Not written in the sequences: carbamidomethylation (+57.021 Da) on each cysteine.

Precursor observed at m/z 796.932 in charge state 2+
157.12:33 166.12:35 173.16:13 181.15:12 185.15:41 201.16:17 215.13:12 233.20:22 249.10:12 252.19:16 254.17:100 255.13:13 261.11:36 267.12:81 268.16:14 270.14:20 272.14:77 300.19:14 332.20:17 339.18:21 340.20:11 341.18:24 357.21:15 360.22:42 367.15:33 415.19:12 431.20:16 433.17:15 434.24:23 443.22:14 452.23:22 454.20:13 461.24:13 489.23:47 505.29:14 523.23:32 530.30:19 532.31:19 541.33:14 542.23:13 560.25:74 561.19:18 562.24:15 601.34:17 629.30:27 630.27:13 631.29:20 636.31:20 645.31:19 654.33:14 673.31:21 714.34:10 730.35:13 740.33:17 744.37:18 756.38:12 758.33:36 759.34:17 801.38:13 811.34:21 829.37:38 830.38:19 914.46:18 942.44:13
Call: ALSLPTAPYVEALTF
Reliability: strong, 90%
Elemental formula: C76H117N15O22 | Bond coverage: 6 of 14 | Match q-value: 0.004 | Protein: Phycobilisome protein (Tery_0996, Q117F0) | Protein's organism: Trichodesmium erythraeum | Observed mass: 1591.849 Da | Peptide ends: one end was not made by the enzyme
Ion assignments: 166.12 y1, 267.12 y2, 185.15 b2, 272.14 b3, 654.33 b7, 914.46 b9, 249.10 y2-H2O, 254.17 b3-H2O, 367.15 b4-H2O, 636.31 b7-H2O, 157.12 a2, 357.21 a4

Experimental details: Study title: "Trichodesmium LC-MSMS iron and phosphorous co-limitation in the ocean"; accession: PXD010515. The sample analysed here came from Trichodesmium erythraeum IMS101. Sample conditions: strain: IMS101. Cleaved with trypsin. The instrument used was Orbitrap Fusion. Fragment masses are of low resolution, good to about 0.5 m/z.